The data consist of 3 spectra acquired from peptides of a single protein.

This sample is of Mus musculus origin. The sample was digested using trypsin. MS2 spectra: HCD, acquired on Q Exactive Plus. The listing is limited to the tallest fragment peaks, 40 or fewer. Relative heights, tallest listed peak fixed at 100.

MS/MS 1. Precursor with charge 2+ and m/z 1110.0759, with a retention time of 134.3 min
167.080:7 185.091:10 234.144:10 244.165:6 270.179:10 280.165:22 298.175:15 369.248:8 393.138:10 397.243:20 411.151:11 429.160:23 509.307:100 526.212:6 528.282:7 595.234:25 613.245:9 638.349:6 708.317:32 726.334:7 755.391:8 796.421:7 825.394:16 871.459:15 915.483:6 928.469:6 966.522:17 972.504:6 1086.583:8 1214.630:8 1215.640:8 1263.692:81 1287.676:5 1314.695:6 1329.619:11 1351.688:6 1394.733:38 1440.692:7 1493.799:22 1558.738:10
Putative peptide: [-17.0265]-QSTEPSIVMPSIGLSAEPPAPK
Probability correct: 0.90
Assigned peaks:
167.080 7 PS-H2O internal
185.091 10 PS internal
234.144 10 n/a
244.165 6 y2
270.179 10 n/a
280.165 22 n/a
298.175 15 y3-NH3
369.248 8 n/a
393.138 10 n/a
397.243 20 PSIV internal
411.151 11 b4-H2O
429.160 23 b4
509.307 100 y5
526.212 6 b5
528.282 7 PSIVM internal
595.234 25 b6-H2O
613.245 9 b6
638.349 6 y6
708.317 32 b7-H2O
726.334 7 b7
755.391 8 n/a
796.421 7 y8
825.394 16 b8
871.459 15 n/a
915.483 6 n/a
928.469 6 n/a
966.522 17 y10
972.504 6 n/a
1086.583 8 n/a
1214.630 8 n/a
1215.640 8 n/a
1263.692 81 y13
1287.676 5 n/a
1314.695 6 n/a
1329.619 11 n/a
1351.688 6 n/a
1394.733 38 y14
1440.692 7 n/a
1493.799 22 y15
1558.738 10 n/a

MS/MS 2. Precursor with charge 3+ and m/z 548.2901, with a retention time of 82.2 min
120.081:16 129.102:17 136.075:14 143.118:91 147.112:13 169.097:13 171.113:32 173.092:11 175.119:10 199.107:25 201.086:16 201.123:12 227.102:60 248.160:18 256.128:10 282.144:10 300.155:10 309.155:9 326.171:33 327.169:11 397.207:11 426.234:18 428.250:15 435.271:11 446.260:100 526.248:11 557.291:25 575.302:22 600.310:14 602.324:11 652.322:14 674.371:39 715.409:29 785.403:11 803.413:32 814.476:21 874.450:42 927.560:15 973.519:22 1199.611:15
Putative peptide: GLSSVPEVAEVEPTTK
Probability correct: 0.99
Assigned peaks:
120.081 16 n/a
129.102 17 y1-H2O
136.075 14 n/a
143.118 91 a2
147.112 13 y1
169.097 13 n/a
171.113 32 b2
173.092 11 AE-CO internal
175.119 10 n/a
199.107 25 PT internal
201.086 16 AE internal
201.123 12 LS internal
227.102 60 PE internal
248.160 18 y2
256.128 10 n/a
282.144 10 EVA-H2O internal
300.155 10 EVA internal
309.155 9 n/a
326.171 33 VPE internal
327.169 11 b4-H2O
397.207 11 PEVA internal
426.234 18 b5-H2O
428.250 15 y4-H2O
435.271 11 n/a
446.260 100 y4
526.248 11 PEVAE internal
557.291 25 y5-H2O
575.302 22 y5
600.310 14 y11 2+
602.324 11 n/a
652.322 14 n/a
674.371 39 y6
715.409 29 n/a
785.403 11 y7-H2O
803.413 32 y7
814.476 21 n/a
874.450 42 y8
927.560 15 n/a
973.519 22 y9
1199.611 15 y11
Another precursor seems to contribute: APLVLEQGLR, 2+, precursor 548.33. Ions: 169.097 is b2; 175.119 is y1; 602.324 is y5; 715.409 is y6; 814.476 is y7; 927.560 is y8

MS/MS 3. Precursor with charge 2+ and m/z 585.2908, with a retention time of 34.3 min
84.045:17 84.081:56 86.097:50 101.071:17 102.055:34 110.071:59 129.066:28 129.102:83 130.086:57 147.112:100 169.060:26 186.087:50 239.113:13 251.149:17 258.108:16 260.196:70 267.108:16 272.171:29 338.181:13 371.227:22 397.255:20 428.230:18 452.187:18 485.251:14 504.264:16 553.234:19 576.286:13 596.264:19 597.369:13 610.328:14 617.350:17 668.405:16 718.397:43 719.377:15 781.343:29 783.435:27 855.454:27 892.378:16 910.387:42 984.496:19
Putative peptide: GQEHTIDELK
Probability correct: 0.99
Assigned peaks:
84.045 17 imm. E-H2O
84.081 56 imm. K-NH3
86.097 50 imm. L/I
101.071 17 imm. Q
102.055 34 imm. E
110.071 59 imm. H
129.066 28 n/a
129.102 83 y1-H2O
130.086 57 y1-NH3
147.112 100 y1
169.060 26 b2-NH3
186.087 50 b2
239.113 13 HT internal
251.149 17 n/a
258.108 16 n/a
260.196 70 y2
267.108 16 EH internal
272.171 29 n/a
338.181 13 n/a
371.227 22 y3-H2O
397.255 20 n/a
428.230 18 y7 2+
452.187 18 b4
485.251 14 n/a
504.264 16 y4
553.234 19 b5
576.286 13 precursor-H2O 2+
596.264 19 n/a
597.369 13 n/a
610.328 14 n/a
617.350 17 y5
668.405 16 n/a
718.397 43 y6
719.377 15 n/a
781.343 29 b7
783.435 27 n/a
855.454 27 y7
892.378 16 b8-H2O
910.387 42 b8
984.496 19 y8
Another precursor seems to contribute: AGEQDASIHLK, 2+, precursor 584.80. Ions: 129.066 is b2; 258.108 is b3; 397.255 is y3; 597.369 is y5; 668.405 is y6; 783.435 is y7

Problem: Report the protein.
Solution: Microtubule-associated protein 2 (Map2, P20357).